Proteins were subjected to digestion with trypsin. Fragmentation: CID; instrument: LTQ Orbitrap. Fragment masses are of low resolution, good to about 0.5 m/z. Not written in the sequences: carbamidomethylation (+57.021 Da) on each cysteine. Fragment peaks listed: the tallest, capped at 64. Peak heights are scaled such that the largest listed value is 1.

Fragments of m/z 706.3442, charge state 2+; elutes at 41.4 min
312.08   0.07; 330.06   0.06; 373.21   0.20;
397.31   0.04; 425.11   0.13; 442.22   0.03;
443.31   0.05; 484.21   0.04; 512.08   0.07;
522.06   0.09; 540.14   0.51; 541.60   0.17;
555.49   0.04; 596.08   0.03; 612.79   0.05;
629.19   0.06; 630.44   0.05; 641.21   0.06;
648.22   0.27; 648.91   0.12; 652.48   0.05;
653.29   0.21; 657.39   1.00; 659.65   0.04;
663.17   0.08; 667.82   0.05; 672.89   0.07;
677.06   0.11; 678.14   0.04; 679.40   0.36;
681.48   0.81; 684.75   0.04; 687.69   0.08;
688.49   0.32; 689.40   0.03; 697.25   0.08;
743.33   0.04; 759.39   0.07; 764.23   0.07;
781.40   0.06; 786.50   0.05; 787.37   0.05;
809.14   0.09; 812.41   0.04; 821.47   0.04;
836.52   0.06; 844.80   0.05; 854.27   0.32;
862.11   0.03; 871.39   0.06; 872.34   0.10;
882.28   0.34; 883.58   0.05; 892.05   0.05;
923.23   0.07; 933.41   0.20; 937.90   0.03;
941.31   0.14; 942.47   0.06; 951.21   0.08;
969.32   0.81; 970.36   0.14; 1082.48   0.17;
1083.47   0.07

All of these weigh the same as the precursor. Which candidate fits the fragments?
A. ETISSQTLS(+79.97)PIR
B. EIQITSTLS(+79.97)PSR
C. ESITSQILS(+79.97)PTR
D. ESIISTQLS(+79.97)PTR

Pick D, ESIISTQLS(+79.97)PTR.

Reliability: 95%
Interpreted peaks:
y3 +PTR 373.21
y4 +S(+79.97) 540.14
y5 +L 653.29
y6 +Q 781.40
y7 +T 882.28
y8 +S 969.32
y9 +I 1082.48
y9^2 541.60
b3 +ESI 330.06
b4 +I 443.31
b7 +STQ 759.39
b8 +L 872.34
y4-H3PO4 442.22
y4-H2O 522.06
y6-NH3 764.23
y8-H3PO4 871.39
b3-H2O 312.08
b4-H2O 425.11
b5-H2O 512.08
b8-H2O 854.27
b9-H3PO4 941.31
precursor-H3PO4^2 657.39
b9-H3PO4+i 942.47
y8+i 970.36
y9+i 1083.47